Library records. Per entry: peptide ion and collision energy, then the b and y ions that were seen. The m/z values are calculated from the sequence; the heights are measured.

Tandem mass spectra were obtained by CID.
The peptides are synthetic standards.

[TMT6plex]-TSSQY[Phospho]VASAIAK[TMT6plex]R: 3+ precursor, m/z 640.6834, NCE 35
```
  {266.692, 6} "y2(2+)"
  {302.211, 20} "y3(2+)"
  {331.218, 20} "b1"
  {358.753, 28} "y4(2+)"
  {394.271, 24} "y5(2+)"
  {418.250, 14} "b2"
  {437.787, 30} "y6(2+)"
  {505.282, 9} "b3"
  {522.840, 9} "y8(2+)"
  {532.377, 7} "y2"
  {603.414, 17} "y3"
  {633.341, 5} "b4"
  {644.355, 3} "y9(2+)"
  {708.384, 1} "y10(2+)"
  {716.498, 14} "y4"
  {751.900, 15} "y11(2+)"
  {787.535, 15} "y5"
  {795.416, 51} "y12(2+)"
  {873.466, 100} "b12(2+)"
  {874.567, 53} "y6"
  {876.370, 30} "b5"
  {945.604, 13} "y7"
  {975.439, 11} "b6"
  {1044.673, 5} "y8"
  {1046.476, 13} "b7"
  {1133.508, 3} "b8"
  {1204.545, 3} "b9"
  {1317.629, 6} "b10"
  {1388.666, 2} "b11"
```

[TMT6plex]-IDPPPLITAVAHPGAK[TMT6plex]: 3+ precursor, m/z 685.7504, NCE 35
```
  {301.197, 3} "y4(2+)"
  {343.254, 4} "b1"
  {369.727, 3} "y5(2+)"
  {376.276, 8} "y1"
  {405.245, 2} "y6(2+)"
  {447.313, 5} "y2"
  {454.779, 3} "y7(2+)"
  {458.281, 53} "b2"
  {490.298, 2} "y8(2+)"
  {504.334, 11} "y3"
  {540.822, 2} "y9(2+)"
  {555.334, 3} "b3"
  {597.364, 3} "y10(2+)"
  {601.387, 100} "y4"
  {652.387, 3} "b4"
  {653.906, 26} "y11(2+)"
  {702.432, 3} "y12(2+)"
  {727.932, 21} "b12(2+)"
  {738.446, 13} "y5"
  {750.959, 6} "y13(2+)"
  {776.458, 2} "b13(2+)"
  {799.485, 100} "y14(2+)"
  {804.969, 3} "b14(2+)"
  {809.483, 13} "y6"
  {840.488, 2} "b15(2+)"
  {856.998, 7} "y15(2+)"
  {862.524, 10} "b6"
  {908.552, 6} "y7"
  {975.608, 5} "b7"
  {979.589, 2} "y8"
  {1076.655, 1} "b8"
  {1080.636, 3} "y9"
  {1147.692, 2} "b9"
  {1246.761, 4} "b10"
  {1317.798, 14} "b11"
```

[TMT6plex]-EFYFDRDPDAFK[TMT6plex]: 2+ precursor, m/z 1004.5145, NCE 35
```
  {359.213, 3} "b1"
  {376.276, 13} "y1"
  {506.281, 5} "b2"
  {523.344, 3} "y2"
  {539.298, 8} "y7(2+)"
  {544.274, 1} "b6(2+)"
  {594.381, 71} "y3"
  {596.812, 1} "y8(2+)"
  {601.788, 1} "b7(2+)"
  {669.345, 2} "b3"
  {670.346, 1} "y9(2+)"
  {707.827, 8} "b9(2+)"
  {709.408, 1} "y4"
  {743.346, 3} "b10(2+)"
  {751.878, 2} "y10(2+)"
  {806.461, 92} "y5"
  {816.413, 10} "b4"
  {816.880, 6} "b11(2+)"
  {825.412, 38} "y11(2+)"
  {921.488, 5} "y6"
  {931.440, 54} "b5"
  {1077.589, 39} "y7"
  {1087.541, 5} "b6"
  {1192.616, 1} "y8"
  {1202.568, 100} "b7"
  {1339.684, 4} "y9"
  {1414.648, 66} "b9"
  {1485.685, 8} "b10"
  {1502.748, 4} "y10"
  {1632.753, 13} "b11"
  {1649.816, 4} "y11"
```

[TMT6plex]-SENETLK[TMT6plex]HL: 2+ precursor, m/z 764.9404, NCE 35
```
  {269.161, 6} "y2"
  {317.202, 6} "b1"
  {446.245, 18} "b2"
  {542.322, 1} "y7(2+)"
  {560.288, 10} "b3"
  {606.843, 3} "y8(2+)"
  {626.419, 23} "y3"
  {630.864, 85} "b7(2+)"
  {689.330, 27} "b4"
  {699.393, 100} "b8(2+)"
  {739.503, 10} "y4"
  {790.378, 14} "b5"
  {840.550, 23} "y5"
  {903.462, 19} "b6"
  {969.593, 8} "y6"
  {1083.636, 21} "y7"
  {1212.679, 8} "y8"
  {1260.720, 15} "b7"
```

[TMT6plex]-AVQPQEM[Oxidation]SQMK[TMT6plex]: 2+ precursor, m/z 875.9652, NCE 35
```
  {301.207, 23} "b1"
  {376.276, 15} "y1"
  {400.276, 40} "b2"
  {507.316, 13} "y2"
  {528.334, 100} "b3"
  {612.302, 11} "y8(2+)"
  {625.387, 1} "b4"
  {635.375, 11} "y3"
  {722.407, 14} "y4"
  {725.865, 3} "y10(2+)"
  {753.446, 8} "b5"
  {882.488, 17} "b6"
  {998.485, 6} "y6"
  {1029.524, 4} "b7"
  {1116.556, 2} "b8"
  {1126.543, 3} "y7"
  {1223.596, 71} "y8"
  {1244.614, 4} "b9"
  {1351.655, 11} "y9"
  {1375.655, 6} "b10"
  {1450.723, 7} "y10"
```

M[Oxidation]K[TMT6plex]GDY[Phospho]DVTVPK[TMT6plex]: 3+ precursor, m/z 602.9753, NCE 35
```
  {237.168, 1} "y2(2+)"
  {286.702, 2} "y3(2+)"
  {376.276, 15} "y1"
  {444.274, 1} "y6(2+)"
  {460.693, 1} "b5(2+)"
  {473.328, 99} "y2"
  {505.301, 3} "b2"
  {518.206, 7} "b6(2+)"
  {562.322, 9} "b3"
  {565.788, 3} "y7(2+)"
  {567.741, 17} "b7(2+)"
  {572.397, 13} "y3"
  {618.264, 14} "b8(2+)"
  {651.813, 1} "y9(2+)"
  {667.799, 100} "b9(2+)"
  {673.445, 12} "y4"
  {677.349, 2} "b4"
  {716.325, 4} "b10(2+)"
  {772.513, 1} "y5"
  {830.442, 3} "y10(2+)"
```

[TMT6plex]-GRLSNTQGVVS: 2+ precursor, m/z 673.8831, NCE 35
```
  {429.753, 1} "b6(2+)"
  {443.293, 1} "b2"
  {493.783, 9} "b7(2+)"
  {522.293, 26} "b8(2+)"
  {556.377, 1} "b3"
  {571.828, 100} "b9(2+)"
  {621.362, 85} "b10(2+)"
  {643.409, 5} "b4"
  {757.452, 2} "b5"
  {858.500, 1} "b6"
  {986.558, 3} "b7"
  {1043.579, 4} "b8"
  {1142.648, 7} "b9"
```

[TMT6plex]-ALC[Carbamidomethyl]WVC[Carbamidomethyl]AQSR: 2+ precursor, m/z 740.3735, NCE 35
```
  {262.151, 2} "y2"
  {301.207, 42} "b1"
  {390.210, 3} "y3"
  {414.291, 37} "b2"
  {461.247, 10} "y4"
  {574.322, 45} "b3"
  {590.273, 1} "y9(2+)"
  {621.277, 41} "y5"
  {720.346, 41} "y6"
  {760.401, 54} "b4"
  {859.470, 85} "b5"
  {906.425, 60} "y7"
  {1019.500, 40} "b6"
  {1066.456, 100} "y8"
  {1090.537, 29} "b7"
  {1179.540, 82} "y9"
  {1218.596, 30} "b8"
  {1305.628, 21} "b9"
```

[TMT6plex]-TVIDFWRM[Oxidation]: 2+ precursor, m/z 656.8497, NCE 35
```
  {331.218, 29} "b1"
  {430.286, 42} "b2"
  {491.744, 6} "y7(2+)"
  {508.234, 8} "y3"
  {543.370, 48} "b3"
  {574.327, 100} "b7(2+)"
  {658.397, 17} "b4"
  {770.329, 8} "y5"
  {805.466, 27} "b5"
  {883.413, 12} "y6"
  {982.482, 12} "y7"
  {991.545, 19} "b6"
  {1147.646, 2} "b7"
```

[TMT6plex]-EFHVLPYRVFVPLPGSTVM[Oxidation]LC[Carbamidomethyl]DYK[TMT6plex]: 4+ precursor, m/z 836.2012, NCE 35
```
  {371.708, 1} "b4(2+)"
  {376.276, 18} "y1"
  {407.702, 3} "y4(2+)"
  {428.250, 3} "b5(2+)"
  {464.244, 3} "y5(2+)"
  {506.281, 1} "b2"
  {537.762, 9} "y6(2+)"
  {539.339, 18} "y2"
  {558.308, 2} "b7(2+)"
  {571.994, 2} "b12(3+)"
  {587.296, 4} "y7(2+)"
  {609.689, 3} "b13(3+)"
  {636.359, 3} "b8(2+)"
  {637.820, 3} "y8(2+)"
  {642.040, 2} "b14(3+)"
  {643.340, 2} "b3"
  {654.366, 22} "y3"
  {661.047, 8} "b15(3+)"
  {681.336, 3} "y9(2+)"
  {685.893, 4} "b9(2+)"
  {690.058, 4} "b16(3+)"
  {723.740, 4} "b17(3+)"
  {742.409, 4} "b4"
  {743.065, 3} "y17(3+)"
  {756.763, 2} "b18(3+)"
  {758.373, 17} "y11(2+)"
  {759.427, 18} "b10(2+)"
  {797.420, 5} "y18(3+)"
  {805.775, 50} "b19(3+)"
  {808.961, 29} "b11(2+)"
  {814.397, 37} "y4"
  {814.915, 25} "y12(2+)"
  {843.469, 4} "b20(3+)"
  {855.493, 3} "b5"
  {857.488, 3} "b12(2+)"
  {863.441, 3} "y13(2+)"
  {867.465, 1} "y20(3+)"
  {896.813, 14} "b21(3+)"
  {900.488, 2} "y21(3+)"
  {912.975, 4} "y14(2+)"
  {914.030, 100} "b13(2+)"
  {927.481, 16} "y5"
  {935.155, 18} "b22(3+)"
  {946.175, 1} "y22(3+)"
  {952.545, 1} "b6"
  {962.556, 1} "b14(2+)"
  {986.510, 1} "y15(2+)"
  {989.510, 50} "b23(3+)"
  {991.067, 29} "b15(2+)"
  {995.197, 2} "y23(3+)"
  {1034.583, 7} "b16(2+)"
  {1036.044, 4} "y16(2+)"
  {1074.516, 24} "y6"
  {1085.107, 10} "b17(2+)"
  {1114.094, 2} "y17(2+)"
  {1115.609, 1} "b7"
  {1134.641, 24} "b18(2+)"
  {1173.585, 3} "y7"
  {1208.158, 12} "b19(2+)"
  {1264.700, 5} "b20(2+)"
  {1350.229, 1} "y21(2+)"
  {1515.739, 1} "y11"
  {1517.847, 1} "b10"
```